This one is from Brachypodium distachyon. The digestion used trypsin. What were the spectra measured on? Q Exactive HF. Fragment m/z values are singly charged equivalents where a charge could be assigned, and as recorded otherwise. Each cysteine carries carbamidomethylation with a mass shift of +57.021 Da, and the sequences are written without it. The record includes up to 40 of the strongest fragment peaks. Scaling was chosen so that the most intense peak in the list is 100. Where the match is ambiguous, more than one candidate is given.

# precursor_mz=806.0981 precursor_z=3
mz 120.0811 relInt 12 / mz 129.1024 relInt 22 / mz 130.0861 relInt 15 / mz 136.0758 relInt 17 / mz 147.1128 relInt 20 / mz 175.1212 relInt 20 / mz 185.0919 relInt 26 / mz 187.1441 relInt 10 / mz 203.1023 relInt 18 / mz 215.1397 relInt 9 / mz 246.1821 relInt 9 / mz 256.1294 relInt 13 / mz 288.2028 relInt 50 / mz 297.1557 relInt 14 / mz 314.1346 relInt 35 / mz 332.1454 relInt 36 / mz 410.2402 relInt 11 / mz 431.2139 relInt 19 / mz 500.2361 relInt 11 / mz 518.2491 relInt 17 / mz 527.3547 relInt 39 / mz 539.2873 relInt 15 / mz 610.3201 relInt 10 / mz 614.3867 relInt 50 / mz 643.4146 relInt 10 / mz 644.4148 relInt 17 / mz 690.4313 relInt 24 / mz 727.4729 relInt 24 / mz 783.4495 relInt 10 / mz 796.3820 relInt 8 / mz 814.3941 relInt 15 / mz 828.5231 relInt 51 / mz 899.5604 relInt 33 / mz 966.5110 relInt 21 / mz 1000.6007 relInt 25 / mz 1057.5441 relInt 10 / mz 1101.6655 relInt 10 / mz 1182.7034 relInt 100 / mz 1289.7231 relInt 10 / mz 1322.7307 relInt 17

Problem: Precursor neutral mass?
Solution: By the relation M = (m/z − 1.00728) × 3, M is 2415.272 Da.

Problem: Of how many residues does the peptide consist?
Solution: The peptide has 25 residues.

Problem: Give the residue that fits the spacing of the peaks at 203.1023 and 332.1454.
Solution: Measured gap 129.0431 versus residue mass 129.0426: a match to glutamate (E).

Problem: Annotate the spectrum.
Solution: 147.1128: y(1) +K | 246.1821: y(2) +V | 527.3547: y(5) +PAL | 614.3867: y(6) +S | 727.4729: y(7) +I | 828.5231: y(8) +T | 899.5604: y(9) +A | 1000.6007: y(10) +T | 1101.6655: y(11) +T | 1289.7231: y(13) +ST | 203.1023: b(2) +TT | 332.1454: b(3) +E | 431.2139: b(4) +V | 518.2491: b(5) +S | 814.3941: b(9) | 129.1024: y(1)-H2O | 130.0861: y(1)-NH3 | 185.0919: b(2)-H2O | 314.1346: b(3)-H2O | 500.2361: b(5)-H2O | 796.3820: b(9)-H2O | 187.1441: TI-CO internal | 215.1397: TI internal | 256.1294: SPA internal | 297.1557: PAGA internal | 410.2402: PAGAI internal

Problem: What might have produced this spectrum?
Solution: TTEVSPAGAIEASTTTATISPALVK (high, 99%)

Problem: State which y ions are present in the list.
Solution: y1, y2, y5, y6, y7, y8, y9, y10, y11 and y13.

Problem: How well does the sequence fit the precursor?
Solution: The calculated value is m/z 806.0988, and the resulting error is -0.8 ppm.

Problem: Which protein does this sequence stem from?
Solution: Elongation factor Ts, mitochondrial (LOC100836461, I1HXX8), residues 508 to 532.